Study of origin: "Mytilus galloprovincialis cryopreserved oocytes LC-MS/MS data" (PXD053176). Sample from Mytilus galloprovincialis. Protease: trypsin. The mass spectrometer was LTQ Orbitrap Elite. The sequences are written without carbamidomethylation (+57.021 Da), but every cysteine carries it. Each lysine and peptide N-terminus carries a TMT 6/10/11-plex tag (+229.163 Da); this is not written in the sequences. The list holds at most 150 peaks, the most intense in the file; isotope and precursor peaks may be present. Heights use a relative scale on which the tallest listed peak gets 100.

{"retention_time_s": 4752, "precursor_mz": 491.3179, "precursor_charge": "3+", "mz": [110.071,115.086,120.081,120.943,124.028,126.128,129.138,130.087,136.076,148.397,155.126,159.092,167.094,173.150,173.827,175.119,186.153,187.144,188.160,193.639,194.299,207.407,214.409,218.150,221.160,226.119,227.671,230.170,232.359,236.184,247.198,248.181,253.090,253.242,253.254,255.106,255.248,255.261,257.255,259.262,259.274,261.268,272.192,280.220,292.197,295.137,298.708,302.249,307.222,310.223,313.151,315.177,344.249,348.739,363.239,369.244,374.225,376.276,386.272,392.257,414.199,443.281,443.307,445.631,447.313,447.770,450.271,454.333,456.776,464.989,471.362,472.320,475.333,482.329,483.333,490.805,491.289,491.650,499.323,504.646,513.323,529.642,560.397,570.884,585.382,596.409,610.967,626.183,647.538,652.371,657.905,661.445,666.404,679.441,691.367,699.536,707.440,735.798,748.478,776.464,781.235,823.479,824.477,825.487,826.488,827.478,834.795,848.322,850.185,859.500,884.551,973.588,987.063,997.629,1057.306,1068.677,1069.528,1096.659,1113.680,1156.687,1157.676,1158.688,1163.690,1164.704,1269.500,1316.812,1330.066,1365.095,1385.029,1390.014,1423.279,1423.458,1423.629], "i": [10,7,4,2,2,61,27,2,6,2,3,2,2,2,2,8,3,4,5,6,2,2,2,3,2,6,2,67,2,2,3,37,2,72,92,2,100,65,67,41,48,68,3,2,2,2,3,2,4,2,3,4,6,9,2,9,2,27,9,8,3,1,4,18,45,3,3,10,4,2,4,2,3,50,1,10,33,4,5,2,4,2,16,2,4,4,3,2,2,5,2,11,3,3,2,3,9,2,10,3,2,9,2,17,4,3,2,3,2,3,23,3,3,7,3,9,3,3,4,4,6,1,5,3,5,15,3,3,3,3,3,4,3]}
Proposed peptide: RIPQSTLAK
ID confidence: 0.99
PTMs: only the fixed ones
Elemental formula: C60[13C]8H120N16[15N]2O17
Matched intensity: 27%
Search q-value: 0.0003
Precursor neutral mass: 1470.932 Da
Order taken from the database: none
Labelled peaks: y1 376.276 | y2 447.313 | y3 560.397 | y4 661.445 | y5 748.478 | y7 973.588 | b1 386.272 | b1++ 193.639 | b3 596.409 | b3++ 298.708 | b6++ 456.776 | b7++ 513.323 | b8 1096.659 | y3-NH3++ 272.192 | b2-NH3 482.329 | b4-NH3 707.440 | b6-H2O++ 447.770 | a2 471.362 | a8 1068.677 | whole tag 230.170 | reporter 126.128 | reporter 129.138 | b2-NH3 iso1 483.333